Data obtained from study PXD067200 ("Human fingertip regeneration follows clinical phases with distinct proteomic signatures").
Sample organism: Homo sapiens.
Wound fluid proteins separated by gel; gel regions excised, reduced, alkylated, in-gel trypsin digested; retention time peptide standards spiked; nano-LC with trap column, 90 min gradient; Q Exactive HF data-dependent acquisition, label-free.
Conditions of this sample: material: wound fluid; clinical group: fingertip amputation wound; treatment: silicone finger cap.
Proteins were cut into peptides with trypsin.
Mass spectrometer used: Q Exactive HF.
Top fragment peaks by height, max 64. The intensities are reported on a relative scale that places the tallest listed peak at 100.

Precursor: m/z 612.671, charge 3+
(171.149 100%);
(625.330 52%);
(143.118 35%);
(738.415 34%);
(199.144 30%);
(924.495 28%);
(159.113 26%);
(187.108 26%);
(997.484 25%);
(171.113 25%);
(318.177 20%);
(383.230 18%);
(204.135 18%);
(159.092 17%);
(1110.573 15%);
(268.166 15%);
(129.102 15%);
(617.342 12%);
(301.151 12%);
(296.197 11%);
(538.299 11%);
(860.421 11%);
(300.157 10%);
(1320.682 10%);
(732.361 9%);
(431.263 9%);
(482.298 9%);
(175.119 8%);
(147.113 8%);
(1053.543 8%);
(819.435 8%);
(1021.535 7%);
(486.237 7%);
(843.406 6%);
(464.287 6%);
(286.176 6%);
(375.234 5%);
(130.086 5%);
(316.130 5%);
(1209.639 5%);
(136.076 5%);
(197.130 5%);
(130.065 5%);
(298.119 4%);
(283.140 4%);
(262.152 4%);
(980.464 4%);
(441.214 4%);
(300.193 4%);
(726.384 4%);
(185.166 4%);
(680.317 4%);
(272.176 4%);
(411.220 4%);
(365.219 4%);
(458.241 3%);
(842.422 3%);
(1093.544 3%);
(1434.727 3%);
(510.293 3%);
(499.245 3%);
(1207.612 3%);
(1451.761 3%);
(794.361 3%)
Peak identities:
- 147.113: y1 +K
- 204.135: y2 +G
- 318.177: y3 +N
- 431.263: y4 +L
- 617.342: y5 +W
- 732.361: y6 +D
- 860.421: y7 +Q
- 997.484: y8 +H
- 499.245: y8(2+)
- 1110.573: y9 +L
- 1209.639: y10 +V
- 1451.761: y12 +LT[+27.9949]
- 726.384: y12(2+)
- 819.435: y14(2+) +SV
- 199.144: b2 +VV
- 286.176: b3 +S
- 129.102: y1-H2O
- 130.086: y1-NH3
- 187.108: y2-NH3
- 301.151: y3-NH3
- 842.422: y7-H2O
- 843.406: y7-NH3
- 980.464: y8-NH3
- 1093.544: y9-NH3
- 1320.682: y11-H2O
- 1434.727: y12-NH3
- 268.166: b3-H2O
- 171.149: a2
- 300.193: int(SVL)
- 159.092: imm W
Candidate sequences:
#1 VVSVLT[+27.9949]VLHQDWLNGK - 90%
Modified residues: formylation on T6
Chemical formula: C84H134N22O24
Theoretical neutral mass: 1834.9941 Da
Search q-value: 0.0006
Stretches of unproven order: L5-T6